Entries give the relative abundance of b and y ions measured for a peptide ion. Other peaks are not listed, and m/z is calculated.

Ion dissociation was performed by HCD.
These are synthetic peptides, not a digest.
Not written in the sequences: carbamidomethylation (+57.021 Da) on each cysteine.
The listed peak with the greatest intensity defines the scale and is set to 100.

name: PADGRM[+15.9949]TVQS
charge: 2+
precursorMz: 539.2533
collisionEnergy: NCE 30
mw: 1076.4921
masses: [106.05,169.10,234.11,284.12,373.17,422.70,486.73,490.73,644.28,745.33,794.38,844.40,909.41,980.45]
heights: [6,69,45,25,18,39,99,4,4,10,17,64,100,61]
label: ["y1","b2","y2","b3","b7 2+","b8 2+","b9 2+","y9 2+","b6","b7","y7","b8","y8","y9"]

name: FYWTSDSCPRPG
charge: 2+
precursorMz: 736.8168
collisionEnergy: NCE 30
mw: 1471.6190
masses: [173.09,311.14,426.25,497.22,581.75,586.28,598.27,673.31,788.34,875.37,976.42,1162.49,1325.56]
heights: [7,36,26,11,13,13,9,34,20,76,100,63,5]
label: ["y2","b2","y4","b3","y10 2+","y5","b4","y6","y7","y8","y9","y10","y11"]

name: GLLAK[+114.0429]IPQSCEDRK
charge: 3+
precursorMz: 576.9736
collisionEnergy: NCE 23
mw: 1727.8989
masses: [171.11,284.20,303.21,355.23,397.68,510.23,547.28,566.77,597.37,687.84,707.31,710.46,723.36,779.90,794.35,1019.46,1132.54]
heights: [12,16,3,5,1,22,1,16,4,38,1,6,100,72,4,11,2]
label: ["b2","b3","y2","b4","y6 2+","y8 2+","y4","y9 2+","b5","y10 2+","y5","b6","y11 2+","y12 2+","y6","y8","y9"]

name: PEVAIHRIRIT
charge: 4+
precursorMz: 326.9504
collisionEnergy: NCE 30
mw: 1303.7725
masses: [120.07,227.10,233.15,265.84,303.53,326.17,327.21,329.72,358.22,389.25,397.21,398.25,454.79,490.31,502.33,539.85]
heights: [4,51,1,5,2,38,6,9,2,6,14,100,33,77,8,12]
label: ["y1","b2","y2","y6 3+","y7 3+","b3","y8 3+","y5 2+","b9 3+","y3","b4","y6 2+","y7 2+","y8 2+","y4","y9 2+"]

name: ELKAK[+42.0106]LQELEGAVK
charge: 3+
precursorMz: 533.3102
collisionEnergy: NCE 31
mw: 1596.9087
masses: [147.11,243.13,246.18,306.69,308.69,317.22,374.24,442.27,491.78,503.28,612.37,616.37,678.40,725.46,745.41,873.47,982.56,986.55]
heights: [20,13,20,2,4,3,46,9,4,66,26,85,51,19,100,28,10,4]
label: ["y1","b2","y2","b5 2+","y6 2+","y3","y4","b4","b8 2+","y5","b5","y6","y12 2+","b6","y7","y8","b8","y9"]

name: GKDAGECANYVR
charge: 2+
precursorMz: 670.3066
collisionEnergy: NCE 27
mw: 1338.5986
masses: [175.12,186.12,274.19,301.15,372.19,429.21,437.25,484.72,551.29,558.25,577.75,622.33,641.80,718.28,782.36,789.32,903.36,911.40,968.43,1039.46,1066.43,1154.49,1165.49]
heights: [19,59,7,36,32,8,10,1,12,15,2,17,15,5,46,5,4,21,77,54,3,100,8]
label: ["y1","b2","y2","b3","b4","b5","y3","y8 2+","y4","b6","y10 2+","y5","y11 2+","b7","y6","b8","b9","y7","y8","y9","b10","y10","b11"]

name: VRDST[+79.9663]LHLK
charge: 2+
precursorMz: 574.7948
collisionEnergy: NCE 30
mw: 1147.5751
masses: [147.11,256.18,260.20,371.20,397.26,445.20,458.24,501.74,510.34,752.33,778.39,889.39,893.41,1002.48]
heights: [30,6,55,10,27,100,4,21,25,10,4,27,3,7]
label: ["y1","b2","y2","b3","y3","b7 2+","b4","b8 2+","y4","b6","y6","b7","y7","b8"]

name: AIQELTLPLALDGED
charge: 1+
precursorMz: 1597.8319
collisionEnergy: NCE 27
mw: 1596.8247
masses: [313.19,442.23,548.22,555.31,619.26,656.36,769.45,829.39,866.50,942.48,979.58,1043.53,1050.62]
heights: [4,10,4,10,5,22,11,100,2,12,2,2,4]
label: ["b3","b4","y5","b5","y6","b6","b7","y8","b8","y9","b9","y10","b10"]

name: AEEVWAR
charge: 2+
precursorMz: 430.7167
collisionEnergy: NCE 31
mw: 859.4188
masses: [175.12,201.09,246.16,330.13,432.24,531.30,660.35,789.39]
heights: [23,47,19,12,48,46,100,14]
label: ["y1","b2","y2","b3","y3","y4","y5","y6"]

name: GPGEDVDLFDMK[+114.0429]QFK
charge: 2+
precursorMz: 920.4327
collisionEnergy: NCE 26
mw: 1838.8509
masses: [147.11,155.08,212.10,294.18,341.15,456.17,555.24,664.38,670.27,750.36,783.35,795.42,847.38,891.92,910.45,930.42,1045.45,1057.51,1170.60,1285.62,1384.69,1418.63,1499.72]
heights: [11,7,7,21,29,37,30,21,33,12,27,44,9,39,62,25,14,78,44,100,32,17,34]
label: ["y1","b2","b3","y2","b4","b5","b6","y4","b7","y11 2+","b8","y5","b14 2+","y14 2+","y6","b9","b10","y7","y8","y9","y10","b12","y11"]

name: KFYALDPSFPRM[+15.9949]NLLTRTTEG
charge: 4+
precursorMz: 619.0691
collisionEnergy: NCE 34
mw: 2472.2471
masses: [205.08,276.17,369.69,389.21,418.22,439.23,461.74,510.27,563.28,579.30,623.36,654.34,664.33,702.87,738.38,776.40,777.41,782.39,792.39,819.92,835.43,848.93,868.44,905.47,922.47]
heights: [4,13,2,2,5,18,2,58,11,18,40,4,100,89,84,31,82,7,33,31,7,7,33,11,15]
label: ["y2","b2","b6 2+","y7 2+","b7 2+","b3","b8 2+","b4","y5","y15 3+","b5","y11 2+","y6","y12 2+","b6","y13 2+","y7","y20 3+","b13 2+","y14 2+","b7","b14 2+","y15 2+","b15 2+","b8"]

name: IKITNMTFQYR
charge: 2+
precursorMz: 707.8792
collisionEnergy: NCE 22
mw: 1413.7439
masses: [175.12,242.19,338.18,355.27,456.32,466.24,570.36,587.29,613.31,651.34,701.40,714.36,845.40,959.44,1060.49,1077.58,1173.57,1240.64]
heights: [9,55,22,25,9,8,7,3,13,36,8,22,19,27,71,5,100,6]
label: ["y1","b2","y2","b3","b4","y3","b5","y9 2+","y4","y10 2+","b6","y5","y6","y7","y8","b9","y9","b10"]